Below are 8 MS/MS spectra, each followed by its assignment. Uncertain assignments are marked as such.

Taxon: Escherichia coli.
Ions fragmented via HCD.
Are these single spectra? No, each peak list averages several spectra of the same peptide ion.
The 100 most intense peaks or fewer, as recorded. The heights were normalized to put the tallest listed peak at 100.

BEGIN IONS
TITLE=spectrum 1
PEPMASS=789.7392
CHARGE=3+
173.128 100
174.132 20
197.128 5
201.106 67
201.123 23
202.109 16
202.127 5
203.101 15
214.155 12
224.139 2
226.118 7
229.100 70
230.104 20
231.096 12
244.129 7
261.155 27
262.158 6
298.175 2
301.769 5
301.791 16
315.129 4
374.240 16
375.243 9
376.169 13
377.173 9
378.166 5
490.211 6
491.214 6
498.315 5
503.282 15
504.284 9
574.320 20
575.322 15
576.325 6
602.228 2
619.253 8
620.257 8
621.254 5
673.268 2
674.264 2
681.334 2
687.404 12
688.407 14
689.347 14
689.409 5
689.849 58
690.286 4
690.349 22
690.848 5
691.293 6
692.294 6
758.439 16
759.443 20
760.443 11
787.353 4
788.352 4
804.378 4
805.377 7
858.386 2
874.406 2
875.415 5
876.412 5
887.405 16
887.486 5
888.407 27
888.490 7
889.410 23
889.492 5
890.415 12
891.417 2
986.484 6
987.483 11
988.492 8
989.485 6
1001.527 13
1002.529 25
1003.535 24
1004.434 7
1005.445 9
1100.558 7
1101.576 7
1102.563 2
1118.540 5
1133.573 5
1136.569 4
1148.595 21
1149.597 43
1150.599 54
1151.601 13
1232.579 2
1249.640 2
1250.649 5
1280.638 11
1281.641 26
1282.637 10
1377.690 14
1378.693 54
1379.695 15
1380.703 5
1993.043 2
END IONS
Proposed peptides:
- IINLEKT[+79.9663]VPMFNEALAELNK [0.99]
Bond coverage: 9 of 19 | Protein's organism: Escherichia coli
Annotation:
y2+	261.16
y10+	1148.60
y5+	574.32
y3+	374.24
y7+	758.44
y4+	503.28
y5+ isotope	575.32
y9+	1001.53
y6+	687.40
y3+ isotope	375.24
y4+ isotope	504.28
y2-NH3+	244.13
y5+ 2nd isotope	576.33
y2+ isotope	262.16
y8+	887.49

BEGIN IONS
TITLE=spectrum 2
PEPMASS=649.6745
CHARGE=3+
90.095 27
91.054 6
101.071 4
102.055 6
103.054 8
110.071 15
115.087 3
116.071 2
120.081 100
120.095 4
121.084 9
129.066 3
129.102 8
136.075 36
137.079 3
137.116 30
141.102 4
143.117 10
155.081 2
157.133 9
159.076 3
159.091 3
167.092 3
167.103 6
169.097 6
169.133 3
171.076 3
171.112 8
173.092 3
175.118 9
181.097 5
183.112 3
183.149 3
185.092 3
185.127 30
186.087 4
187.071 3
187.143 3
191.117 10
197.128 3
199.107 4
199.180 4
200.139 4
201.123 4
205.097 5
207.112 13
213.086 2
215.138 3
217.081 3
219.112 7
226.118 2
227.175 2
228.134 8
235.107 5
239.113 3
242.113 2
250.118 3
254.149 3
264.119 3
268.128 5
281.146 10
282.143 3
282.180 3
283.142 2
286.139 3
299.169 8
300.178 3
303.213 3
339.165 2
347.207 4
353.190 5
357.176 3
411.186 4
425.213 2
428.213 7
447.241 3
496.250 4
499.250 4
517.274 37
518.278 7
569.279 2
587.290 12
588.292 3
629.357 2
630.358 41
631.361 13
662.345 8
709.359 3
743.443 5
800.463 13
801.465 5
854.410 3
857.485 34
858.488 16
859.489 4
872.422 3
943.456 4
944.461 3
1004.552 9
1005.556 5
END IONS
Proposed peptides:
- AYK[+8.0142]TDPTSAFGGIIAFNR[+10.0083] [0.99]
Bond coverage: 11 of 17 | Protein's organism: Escherichia coli
Annotation:
Imm-F	120.08
y5+	630.36
y4+	517.27
Imm-Y	136.08
y8+	857.49
y1+	185.13
y8+ isotope	858.49
y5+ isotope	631.36
y7+	800.46
a2+	207.11
b5+	587.29
int. GI-CO	143.12
int. AF-CO	191.12
y9+	1004.55
Imm-F isotope	121.08
int. GI	171.11
y2+	299.17
int. GGI	228.13
y4+ isotope	518.28
int. AF	219.11
y7+ isotope	801.47
int. FG	205.10
y9+ isotope	1005.56
y6+	743.44
int. PT-H2O	181.10
int. K[+8.0142]TD	353.19
b2+	235.11
int. PTS-H2O	268.13
int. II-CO	199.18
b9+	943.46
y8+ 2nd isotope	859.49
int. PT	199.11
b5+ isotope	588.29
Imm-Y isotope	137.08
int. SA	159.08
b8-H2O+	854.41
y2-NH3+	282.14
int. TD	217.08
int. PTS	286.14
int. PTSA	357.18
b9+ isotope	944.46
int. YK[+8.0142]	300.18
b8+	872.42
int. DP-CO	185.09
b5-H2O+	569.28
int. DP	213.09
int. II	227.18

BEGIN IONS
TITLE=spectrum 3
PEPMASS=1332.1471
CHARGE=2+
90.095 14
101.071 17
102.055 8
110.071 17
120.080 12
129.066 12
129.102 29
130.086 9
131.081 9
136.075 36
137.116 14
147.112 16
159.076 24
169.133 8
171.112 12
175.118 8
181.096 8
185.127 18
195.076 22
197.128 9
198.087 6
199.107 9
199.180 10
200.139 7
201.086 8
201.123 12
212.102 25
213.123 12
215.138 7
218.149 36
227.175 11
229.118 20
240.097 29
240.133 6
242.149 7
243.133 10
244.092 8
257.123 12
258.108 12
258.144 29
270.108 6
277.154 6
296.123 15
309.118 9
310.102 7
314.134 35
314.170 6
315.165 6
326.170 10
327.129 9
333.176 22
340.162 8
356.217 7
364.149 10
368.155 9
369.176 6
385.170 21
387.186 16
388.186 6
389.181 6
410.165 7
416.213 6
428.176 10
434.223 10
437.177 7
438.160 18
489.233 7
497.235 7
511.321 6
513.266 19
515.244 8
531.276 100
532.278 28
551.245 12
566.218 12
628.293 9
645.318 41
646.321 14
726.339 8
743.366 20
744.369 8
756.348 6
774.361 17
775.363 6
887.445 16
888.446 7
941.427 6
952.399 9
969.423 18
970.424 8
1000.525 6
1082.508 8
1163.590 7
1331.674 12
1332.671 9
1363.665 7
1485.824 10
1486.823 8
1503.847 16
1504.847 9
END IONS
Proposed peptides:
- SAVEQQM[+57.0215]NELLAEYLLENPTDAK [0.95]
Bond coverage: 15 of 22 | Protein's organism: Escherichia coli
Annotation:
y5+	531.28
y6+	645.32
Imm-Y	136.08
y2+	218.15
int. PTD	314.13
y1-H2O+	129.10
b3+	258.14
y5+ isotope	532.28
b2+	159.08
y3+	333.18
int. PTDA	385.17
y5-H2O+	513.27
Imm-Q	101.07
y7+	774.36
y1+	147.11
b4+	387.19
y8+	887.45
int. PTD-H2O	296.12
y6+ isotope	646.32
y2-NH3+	201.12
int. AEY	364.15
y4+	434.22
int. NPTD	428.18
a2+	131.08
y1-NH3+	130.09
y6-NH3+	628.29
Imm-E	102.06
b5+	515.24
int. ELL	356.22
y8+ isotope	888.45
y12+	1363.67
y2-H2O+	200.14
b5-H2O+	497.24
y10+	1163.59
y7+ isotope	775.36
y9+	1000.53
b3-H2O+	240.13
int. LAE	314.17
y7-H2O+	756.35
b4+ isotope	388.19
b4-H2O+	369.18
y4-H2O+	416.21
y3-H2O+	315.17

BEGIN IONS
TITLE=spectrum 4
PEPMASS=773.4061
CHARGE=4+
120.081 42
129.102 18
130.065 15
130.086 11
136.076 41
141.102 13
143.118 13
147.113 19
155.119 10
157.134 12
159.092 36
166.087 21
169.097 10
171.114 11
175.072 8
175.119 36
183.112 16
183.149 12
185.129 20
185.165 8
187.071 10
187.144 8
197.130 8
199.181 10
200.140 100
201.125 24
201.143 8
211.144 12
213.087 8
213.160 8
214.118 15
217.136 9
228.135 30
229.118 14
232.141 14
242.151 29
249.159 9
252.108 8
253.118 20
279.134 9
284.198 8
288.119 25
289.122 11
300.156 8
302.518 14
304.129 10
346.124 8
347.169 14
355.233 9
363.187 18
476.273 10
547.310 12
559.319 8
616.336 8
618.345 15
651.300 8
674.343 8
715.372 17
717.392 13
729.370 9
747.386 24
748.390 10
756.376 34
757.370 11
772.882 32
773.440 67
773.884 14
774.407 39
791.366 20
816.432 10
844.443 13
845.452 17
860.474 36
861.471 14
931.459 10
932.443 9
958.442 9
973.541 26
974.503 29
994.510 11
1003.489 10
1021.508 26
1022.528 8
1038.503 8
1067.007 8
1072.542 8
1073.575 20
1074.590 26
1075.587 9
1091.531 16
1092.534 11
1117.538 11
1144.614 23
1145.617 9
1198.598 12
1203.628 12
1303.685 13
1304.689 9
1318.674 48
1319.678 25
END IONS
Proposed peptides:
- GAKIVFVDVRPDTM[+15.9949]NIDETLIEAAITDK [0.90]
Bond coverage: 12 of 27 | Protein's organism: Escherichia coli
Annotation:
y12+	1318.67
b3-H2O++	120.08
y8+	860.47
y9+	973.54
y10+	1074.59
y12+ isotope	1319.68
y7+	747.39
y1+	147.11
y3+	363.19
y1-H2O+	129.10
y6+	618.35
y8+ isotope	861.47
y11+	1203.63
y5+	547.31
y1-NH3+	130.09
y4+	476.27
y7+ isotope	748.39
y18++	1003.49
y10+ isotope	1075.59
y7-H2O+	729.37
int. DET	346.12
y19-H2O++	1072.54

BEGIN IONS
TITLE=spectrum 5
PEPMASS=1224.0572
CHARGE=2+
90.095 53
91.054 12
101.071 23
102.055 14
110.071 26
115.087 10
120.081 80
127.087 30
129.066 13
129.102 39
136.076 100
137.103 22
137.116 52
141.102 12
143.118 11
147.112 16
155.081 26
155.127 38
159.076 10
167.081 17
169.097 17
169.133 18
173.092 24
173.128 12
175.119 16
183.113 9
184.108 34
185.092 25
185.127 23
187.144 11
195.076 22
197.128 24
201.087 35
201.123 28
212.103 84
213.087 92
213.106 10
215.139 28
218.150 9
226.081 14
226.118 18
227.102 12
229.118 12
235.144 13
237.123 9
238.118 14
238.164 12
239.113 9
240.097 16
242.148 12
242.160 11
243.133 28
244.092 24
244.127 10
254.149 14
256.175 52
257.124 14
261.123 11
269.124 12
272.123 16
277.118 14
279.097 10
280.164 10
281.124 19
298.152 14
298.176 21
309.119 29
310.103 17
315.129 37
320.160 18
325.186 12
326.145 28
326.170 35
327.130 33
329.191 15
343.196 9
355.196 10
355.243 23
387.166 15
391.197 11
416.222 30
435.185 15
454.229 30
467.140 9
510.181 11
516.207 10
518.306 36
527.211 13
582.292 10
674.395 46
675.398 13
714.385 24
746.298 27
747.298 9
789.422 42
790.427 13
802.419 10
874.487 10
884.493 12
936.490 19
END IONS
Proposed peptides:
- AENPDIQQFEC[+57.0215]SVFN[+0.9840]GVYVTK[+0.9840] [0.50]
Annotation:
Imm-Y	136.08
Imm-F	120.08
b3+	315.13
b2+	201.09
a2+	173.09
Imm-Q	101.07
Imm-E	102.06
b5+	527.21
b5-NH3+	510.18

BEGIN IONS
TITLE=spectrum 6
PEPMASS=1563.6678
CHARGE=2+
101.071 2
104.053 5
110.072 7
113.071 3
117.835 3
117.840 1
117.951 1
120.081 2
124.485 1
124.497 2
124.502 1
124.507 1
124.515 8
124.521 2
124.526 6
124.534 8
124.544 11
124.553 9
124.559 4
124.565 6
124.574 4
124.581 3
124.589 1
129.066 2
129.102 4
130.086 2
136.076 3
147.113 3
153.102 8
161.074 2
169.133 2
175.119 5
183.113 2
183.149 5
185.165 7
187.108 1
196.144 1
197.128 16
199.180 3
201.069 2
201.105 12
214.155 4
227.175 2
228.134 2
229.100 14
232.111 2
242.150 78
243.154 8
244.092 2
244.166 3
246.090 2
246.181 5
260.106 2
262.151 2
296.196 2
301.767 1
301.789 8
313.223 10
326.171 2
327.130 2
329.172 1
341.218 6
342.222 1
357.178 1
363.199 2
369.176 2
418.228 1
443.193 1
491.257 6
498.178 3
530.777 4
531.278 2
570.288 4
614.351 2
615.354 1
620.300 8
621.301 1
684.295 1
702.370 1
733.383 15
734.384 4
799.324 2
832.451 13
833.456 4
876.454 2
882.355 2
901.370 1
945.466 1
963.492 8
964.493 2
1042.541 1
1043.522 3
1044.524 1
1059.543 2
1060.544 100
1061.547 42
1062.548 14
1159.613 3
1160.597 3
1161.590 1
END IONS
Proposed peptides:
- MS[+79.9663]Y[+79.9663]SGERDNFAPHMALVPMVIEQTSR [0.40]
- MS[+79.9663]YS[+79.9663]GERDNFAPHMALVPMVIEQTSR [0.25]
- MSY[+79.9663]S[+79.9663]GERDNFAPHMALVPMVIEQTSR [0.20]
Localization is not certain.
Protein's organism: Escherichia coli
Annotation, assuming the first:
y9+	1060.54
y9+ isotope	1061.55
y6+	733.38
y9+ 2nd isotope	1062.55
y7+	832.45
y5+	620.30
y8+	963.49
Imm-H	110.07
y4+	491.26
Imm-M	104.05
y1+	175.12
y6+ isotope	734.38
int. PMVIE	570.29
y7+ isotope	833.46
y10+	1159.61
Imm-Y	136.08
y9-NH3+	1043.52
Imm-Q	101.07
y8+ isotope	964.49
y3+	363.20
y2+	262.15
b2-H3PO4+	201.07
Imm-F	120.08
y9-H2O+	1042.54
y5+ isotope	621.30
y9-NH3+ isotope	1044.52

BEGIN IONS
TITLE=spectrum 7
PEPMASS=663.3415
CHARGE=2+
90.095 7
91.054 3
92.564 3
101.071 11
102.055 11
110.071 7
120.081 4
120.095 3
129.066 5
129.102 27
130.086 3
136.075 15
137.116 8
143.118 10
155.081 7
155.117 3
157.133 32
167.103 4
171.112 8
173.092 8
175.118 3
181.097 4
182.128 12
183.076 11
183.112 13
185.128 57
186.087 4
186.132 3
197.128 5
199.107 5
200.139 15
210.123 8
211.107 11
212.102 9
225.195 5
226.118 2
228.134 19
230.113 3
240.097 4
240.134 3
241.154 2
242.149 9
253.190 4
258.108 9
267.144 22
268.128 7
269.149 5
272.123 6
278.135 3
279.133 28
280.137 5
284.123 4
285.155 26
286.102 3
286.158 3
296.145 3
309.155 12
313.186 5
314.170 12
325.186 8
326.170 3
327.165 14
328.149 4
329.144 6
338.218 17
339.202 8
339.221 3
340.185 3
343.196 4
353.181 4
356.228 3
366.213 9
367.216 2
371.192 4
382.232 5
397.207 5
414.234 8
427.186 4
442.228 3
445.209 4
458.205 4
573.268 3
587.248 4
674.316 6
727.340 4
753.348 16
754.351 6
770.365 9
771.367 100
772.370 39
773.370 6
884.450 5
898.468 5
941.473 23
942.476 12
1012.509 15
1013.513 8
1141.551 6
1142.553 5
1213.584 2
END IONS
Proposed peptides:
- LAEAGIPTQMER[+10.0083] [0.99]
Bond coverage: 10 of 11 | Protein's organism: Escherichia coli
Annotation:
y6+	771.37
b2+	185.13
y6+ isotope	772.37
a2+	157.13
y8+	941.47
b10+	1012.51
int. PTQ	327.17
int. PTQ-H2O	309.16
y8+ isotope	942.48
b3+	314.17
Imm-E	102.06
Imm-Q	101.07
int. AGI	242.15
int. EAG	258.11
b10+ isotope	1013.51
int. AGIP	339.20
a5+	414.23
int. AEAG	329.14
b11+	1141.55
int. AEA	272.12
y6+ 2nd isotope	773.37
y5+	674.32
y7+	884.45
b11+ isotope	1142.55
int. PTQM	458.21
int. EAG-H2O	240.10
y3+	445.21
int. PTQME	587.25
int. EAGI	371.19
y4+	573.27
b5+	442.23
b2+ isotope	186.13

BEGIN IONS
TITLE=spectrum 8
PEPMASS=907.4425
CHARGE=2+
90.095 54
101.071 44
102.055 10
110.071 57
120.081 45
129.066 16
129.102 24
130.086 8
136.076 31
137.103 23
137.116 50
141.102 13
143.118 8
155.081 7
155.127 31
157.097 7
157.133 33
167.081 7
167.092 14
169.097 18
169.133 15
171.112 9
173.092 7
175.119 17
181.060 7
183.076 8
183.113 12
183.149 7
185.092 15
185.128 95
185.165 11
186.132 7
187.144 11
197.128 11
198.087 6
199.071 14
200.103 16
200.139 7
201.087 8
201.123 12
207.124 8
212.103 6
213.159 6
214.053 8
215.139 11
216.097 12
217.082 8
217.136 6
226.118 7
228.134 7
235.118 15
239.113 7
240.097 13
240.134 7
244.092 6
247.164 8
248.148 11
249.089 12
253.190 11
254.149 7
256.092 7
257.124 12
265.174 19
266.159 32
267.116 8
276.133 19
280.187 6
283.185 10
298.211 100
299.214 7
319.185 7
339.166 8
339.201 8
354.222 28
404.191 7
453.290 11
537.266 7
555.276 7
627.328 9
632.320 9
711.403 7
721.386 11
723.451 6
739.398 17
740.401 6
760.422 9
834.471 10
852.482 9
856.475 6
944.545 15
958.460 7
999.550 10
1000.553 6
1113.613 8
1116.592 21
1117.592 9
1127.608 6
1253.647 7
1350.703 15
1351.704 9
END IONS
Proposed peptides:
- TM[+15.9949]NTPHGDAITVFDLR[+10.0083] [0.99]
Bond coverage: 8 of 15 | Protein's organism: Escherichia coli
Annotation:
y2+	298.21
y1+	185.13
Imm-H	110.07
Imm-F	120.08
y10+	1116.59
y8+	944.55
y12+	1350.70
b2-CH4SO+	185.09
b2+	249.09
y12+ isotope	1351.70
y10+ isotope	1117.59
y6+	760.42
y11++	627.33
y11+	1253.65
y2+ isotope	299.21
y1+ isotope	186.13
y7-NH3+	856.48
int. GDA	244.09